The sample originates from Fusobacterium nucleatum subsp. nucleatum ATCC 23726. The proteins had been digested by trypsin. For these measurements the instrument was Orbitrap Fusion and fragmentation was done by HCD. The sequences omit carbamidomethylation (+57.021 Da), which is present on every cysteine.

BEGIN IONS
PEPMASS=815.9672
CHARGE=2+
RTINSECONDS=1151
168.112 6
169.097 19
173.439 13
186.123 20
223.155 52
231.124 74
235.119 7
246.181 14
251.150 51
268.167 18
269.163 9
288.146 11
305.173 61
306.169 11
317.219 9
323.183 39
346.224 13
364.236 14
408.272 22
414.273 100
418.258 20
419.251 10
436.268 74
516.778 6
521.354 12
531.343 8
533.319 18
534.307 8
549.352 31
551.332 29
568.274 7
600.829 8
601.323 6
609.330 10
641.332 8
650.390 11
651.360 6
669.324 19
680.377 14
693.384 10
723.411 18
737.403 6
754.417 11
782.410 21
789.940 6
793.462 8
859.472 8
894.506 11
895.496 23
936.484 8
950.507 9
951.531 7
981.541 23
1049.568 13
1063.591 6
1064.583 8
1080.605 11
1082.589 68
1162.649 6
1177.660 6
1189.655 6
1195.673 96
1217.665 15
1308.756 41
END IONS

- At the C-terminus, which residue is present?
  It is lysine (K).

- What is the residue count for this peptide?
  The peptide has 15 residues.

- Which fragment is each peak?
  246.181 [y2 +VK], 317.219 [y3 +A], 414.273 [y4 +P], 551.332 [y5 +H], 680.377 [y6 +E], 793.462 [y7 +I], 894.506 [y8 +T], 981.541 [y9 +S], 1082.589 [y10 +T], 1195.673 [y11 +I], 1308.756 [y12 +I], 723.411 [y13++ +H], 186.123 [b2 +GK], 323.183 [b3 +H], 436.268 [b4 +I], 549.352 [b5 +I], 1080.605 [b10], 1217.665 [b11 +H], 609.330 [b11++], 693.384 [b13++ +PA], 534.307 [y5-NH3], 1064.583 [y10-H2O], 1177.660 [y11-H2O], 168.112 [b2-H2O], 169.097 [b2-NH3], 305.173 [b3-H2O], 418.258 [b4-H2O], 531.343 [b5-H2O], 1063.591 [b10-NH3], 600.829 [b11-NH3++], 408.272 [a4], 521.354 [a5], 223.155 [int HI-CO], 235.119 [int HP], 251.150 [int HI], 268.167 [int PAV], 364.236 [int HII]

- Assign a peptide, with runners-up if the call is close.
  GKHIITSTIEHPAVK (99%)

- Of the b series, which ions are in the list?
  b2, b3, b4, b5, b10, b11 and b13.

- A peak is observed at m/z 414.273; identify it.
  The signal at m/z 414.273 corresponds to y4, namely the last 4 residues (PAVK), charge 1+.